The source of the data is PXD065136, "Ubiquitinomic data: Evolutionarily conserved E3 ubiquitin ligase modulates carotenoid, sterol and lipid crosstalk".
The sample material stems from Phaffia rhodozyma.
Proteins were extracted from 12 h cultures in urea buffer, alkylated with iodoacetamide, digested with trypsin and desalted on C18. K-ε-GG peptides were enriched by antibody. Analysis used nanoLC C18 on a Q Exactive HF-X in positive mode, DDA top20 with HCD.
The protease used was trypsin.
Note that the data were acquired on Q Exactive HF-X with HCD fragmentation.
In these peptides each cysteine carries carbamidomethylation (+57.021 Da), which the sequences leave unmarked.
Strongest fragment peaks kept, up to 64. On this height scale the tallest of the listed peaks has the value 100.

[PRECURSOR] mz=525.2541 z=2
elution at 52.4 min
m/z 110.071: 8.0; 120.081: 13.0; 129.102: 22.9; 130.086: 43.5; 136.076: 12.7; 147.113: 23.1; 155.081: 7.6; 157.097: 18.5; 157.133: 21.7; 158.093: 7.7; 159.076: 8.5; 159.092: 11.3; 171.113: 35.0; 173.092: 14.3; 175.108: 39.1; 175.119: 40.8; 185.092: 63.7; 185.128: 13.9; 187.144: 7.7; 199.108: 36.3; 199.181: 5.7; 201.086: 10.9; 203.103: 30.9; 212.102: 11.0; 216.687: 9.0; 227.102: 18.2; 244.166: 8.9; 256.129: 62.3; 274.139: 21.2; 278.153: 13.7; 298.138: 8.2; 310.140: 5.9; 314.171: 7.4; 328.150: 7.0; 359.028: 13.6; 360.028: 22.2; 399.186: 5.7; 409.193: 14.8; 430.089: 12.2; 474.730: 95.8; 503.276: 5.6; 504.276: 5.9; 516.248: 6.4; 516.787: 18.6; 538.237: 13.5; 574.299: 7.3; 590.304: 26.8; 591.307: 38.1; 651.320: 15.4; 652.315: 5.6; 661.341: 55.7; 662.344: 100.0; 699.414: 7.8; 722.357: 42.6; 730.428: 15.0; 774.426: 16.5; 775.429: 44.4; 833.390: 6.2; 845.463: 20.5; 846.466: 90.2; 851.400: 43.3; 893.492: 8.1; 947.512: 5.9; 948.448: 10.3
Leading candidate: TPEAIEMMK
P(correct): 0.99
Other contenders: none close
Molecular formula: C44H76N10O15S2; Calculated monoisotopic mass: 1048.4933 Da; Mass error: +0.3 ppm; Share of listed intensity explained: 32%; Backbone bonds with an ion: 8 of 8; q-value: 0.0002; Source protein: D-lactate dehydrogenase (A0A0F7STB0); Organism: Phaffia rhodozyma; Observed mass: 1048.494 Da; Stretches of unproven order: none
Annotated peaks:
m/z 110.071: 8.0 n/a; 120.081: 13.0 n/a; 129.102: 22.9 y1-H2O+; 130.086: 43.5 y1-NH3+; 136.076: 12.7 n/a; 147.113: 23.1 y1+; 155.081: 7.6 n/a; 157.097: 18.5 n/a; 157.133: 21.7 n/a; 158.093: 7.7 n/a; 159.076: 8.5 n/a; 159.092: 11.3 n/a; 171.113: 35.0 a2+; 173.092: 14.3 n/a; 175.108: 39.1 n/a; 175.119: 40.8 n/a; 185.092: 63.7 n/a; 185.128: 13.9 n/a; 187.144: 7.7 n/a; 199.108: 36.3 b2+; 199.181: 5.7 n/a; 201.086: 10.9 n/a; 203.103: 30.9 n/a; 212.102: 11.0 n/a; 216.687: 9.0 n/a; 227.102: 18.2 n/a; 244.166: 8.9 n/a; 256.129: 62.3 n/a; 274.139: 21.2 n/a; 278.153: 13.7 y2+; 298.138: 8.2 internal PEA; 310.140: 5.9 b3-H2O+; 314.171: 7.4 internal EAI; 328.150: 7.0 b3+; 359.028: 13.6 n/a; 360.028: 22.2 n/a; 399.186: 5.7 b4+; 409.193: 14.8 y3+; 430.089: 12.2 n/a; 474.730: 95.8 y8++; 503.276: 5.6 n/a; 504.276: 5.9 n/a; 516.248: 6.4 precursor-H2O++; 516.787: 18.6 n/a; 538.237: 13.5 y4+; 574.299: 7.3 n/a; 590.304: 26.8 n/a; 591.307: 38.1 n/a; 651.320: 15.4 y5+; 652.315: 5.6 n/a; 661.341: 55.7 n/a; 662.344: 100.0 n/a; 699.414: 7.8 n/a; 722.357: 42.6 y6+; 730.428: 15.0 n/a; 774.426: 16.5 n/a; 775.429: 44.4 n/a; 833.390: 6.2 y7-H2O+; 845.463: 20.5 n/a; 846.466: 90.2 n/a; 851.400: 43.3 y7+; 893.492: 8.1 n/a; 947.512: 5.9 n/a; 948.448: 10.3 y8+